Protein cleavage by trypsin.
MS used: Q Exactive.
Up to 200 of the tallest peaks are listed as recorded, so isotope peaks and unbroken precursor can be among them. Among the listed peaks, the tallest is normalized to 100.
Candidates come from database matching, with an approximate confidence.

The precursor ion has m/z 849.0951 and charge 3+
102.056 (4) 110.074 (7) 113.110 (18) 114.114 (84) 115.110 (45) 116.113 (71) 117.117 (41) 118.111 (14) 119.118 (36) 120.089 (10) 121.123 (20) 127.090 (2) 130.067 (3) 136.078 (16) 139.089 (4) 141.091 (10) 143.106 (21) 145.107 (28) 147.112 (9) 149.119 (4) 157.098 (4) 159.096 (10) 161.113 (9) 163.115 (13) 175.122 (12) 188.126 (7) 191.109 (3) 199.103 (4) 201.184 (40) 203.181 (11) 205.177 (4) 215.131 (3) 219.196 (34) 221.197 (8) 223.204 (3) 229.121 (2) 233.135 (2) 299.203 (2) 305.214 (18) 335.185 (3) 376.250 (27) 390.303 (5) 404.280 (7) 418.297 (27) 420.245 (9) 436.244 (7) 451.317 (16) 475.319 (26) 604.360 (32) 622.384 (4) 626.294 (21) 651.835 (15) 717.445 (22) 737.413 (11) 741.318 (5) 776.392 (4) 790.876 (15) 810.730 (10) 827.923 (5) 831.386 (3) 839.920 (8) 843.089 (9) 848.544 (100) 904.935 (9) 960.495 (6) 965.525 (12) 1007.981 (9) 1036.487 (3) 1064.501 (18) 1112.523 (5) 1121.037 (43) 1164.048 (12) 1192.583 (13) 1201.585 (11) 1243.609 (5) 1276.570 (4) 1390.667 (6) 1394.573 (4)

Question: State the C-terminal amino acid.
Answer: Arginine, symbol R.

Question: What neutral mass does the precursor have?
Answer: The value is 2544.263 Da, the product of (m/z − 1.00728) and 3.

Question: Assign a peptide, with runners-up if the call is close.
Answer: (itraq8)-IGFDLDYDEK(itraq8)DSSYNR
Conf.: secure, 99%
Next best: none

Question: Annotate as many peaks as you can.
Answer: 175.122 [y1] | 626.294 [y5] | 741.318 [y6] | 651.835 [y8²⁺] | 790.876 [y10²⁺] | 904.935 [y12²⁺] | 1064.501 [y15²⁺] | 418.297 [b1] | 475.319 [b2] | 622.384 [b3] | 737.413 [b4] | 965.525 [b6] | 1243.609 [b8] | 960.495 [b11²⁺] | 390.303 [a1] | 843.089 [p-H2O³⁺] | 102.056 [imm(E)] | 136.078 [imm(Y)] | 305.214 [whole tag] | 113.110 [tag reporter] | 114.114 [tag reporter] | 115.110 [tag reporter] | 116.113 [tag reporter] | 117.117 [tag reporter] | 118.111 [tag reporter] | 119.118 [tag reporter]

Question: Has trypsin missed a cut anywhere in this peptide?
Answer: 1, located after K10.

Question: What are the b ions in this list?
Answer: b1, b2, b3, b4, b6, b8 and b11.

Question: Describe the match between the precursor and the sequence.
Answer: By calculation the m/z is 849.0937, which means an error of +1.6 ppm.